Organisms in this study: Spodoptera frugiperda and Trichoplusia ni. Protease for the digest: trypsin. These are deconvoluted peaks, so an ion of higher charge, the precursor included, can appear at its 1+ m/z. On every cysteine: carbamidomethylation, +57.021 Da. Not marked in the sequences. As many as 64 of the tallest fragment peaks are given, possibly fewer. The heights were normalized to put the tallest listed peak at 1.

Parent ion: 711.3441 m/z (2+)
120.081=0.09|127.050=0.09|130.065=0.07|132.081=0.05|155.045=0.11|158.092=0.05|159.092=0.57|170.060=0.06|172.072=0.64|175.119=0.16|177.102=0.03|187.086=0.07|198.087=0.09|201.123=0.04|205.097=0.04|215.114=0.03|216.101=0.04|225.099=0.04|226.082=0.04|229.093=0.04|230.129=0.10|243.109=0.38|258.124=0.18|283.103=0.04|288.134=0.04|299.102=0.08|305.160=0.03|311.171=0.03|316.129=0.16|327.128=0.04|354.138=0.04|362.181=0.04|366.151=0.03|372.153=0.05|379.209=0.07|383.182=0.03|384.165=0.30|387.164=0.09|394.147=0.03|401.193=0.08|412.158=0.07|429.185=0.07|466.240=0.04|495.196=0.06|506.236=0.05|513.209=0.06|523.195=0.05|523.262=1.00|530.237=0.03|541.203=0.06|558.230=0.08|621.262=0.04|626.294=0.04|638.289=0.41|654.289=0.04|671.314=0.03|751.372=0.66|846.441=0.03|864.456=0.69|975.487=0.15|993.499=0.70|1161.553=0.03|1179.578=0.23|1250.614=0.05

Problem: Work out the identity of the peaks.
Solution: 120.081 F immonium | 155.045 b2-NH3 | 158.092 y1-NH3 | 159.092 W immonium | 172.072 b2 | 175.119 y1 | 177.102 int GF-CO | 205.097 int GF | 215.114 a3 | 225.099 b3-H2O | 226.082 b3-NH3 | 230.129 int AW-CO | 243.109 b3 | 258.124 int AW | 288.134 int WE-CO | 305.160 y2-NH3 | 316.129 int WE | 362.181 y3-NH3 | 379.209 y3 | 387.164 int AWE | 401.193 a4 | 412.158 b4-NH3 | 429.185 b4 | 466.240 y4 | 506.236 y5-NH3 | 523.262 y5 | 530.237 a5 | 541.203 b5-NH3 | 558.230 b5 | 621.262 y6-NH3 | 638.289 y6 | 654.289 b6-NH3 | 671.314 b6 | 751.372 y7 | 846.441 y8-H2O | 864.456 y8 | 975.487 y9-H2O | 993.499 y9 | 1179.578 y10 | 1250.614 y11

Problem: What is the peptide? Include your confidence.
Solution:
#1 GNAWEIIDGSGFR (confidence 0.99)

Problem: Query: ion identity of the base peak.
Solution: m/z 523.262: y5, the last 5 residues (GSGFR), charge 1+.

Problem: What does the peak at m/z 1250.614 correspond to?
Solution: The peak at m/z 1250.614 is the ion y11, which here means the last 11 residues (AWEIIDGSGFR), charge 1+.

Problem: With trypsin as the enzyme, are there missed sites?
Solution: No.

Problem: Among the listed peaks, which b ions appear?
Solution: b2, b3, b4, b5 and b6.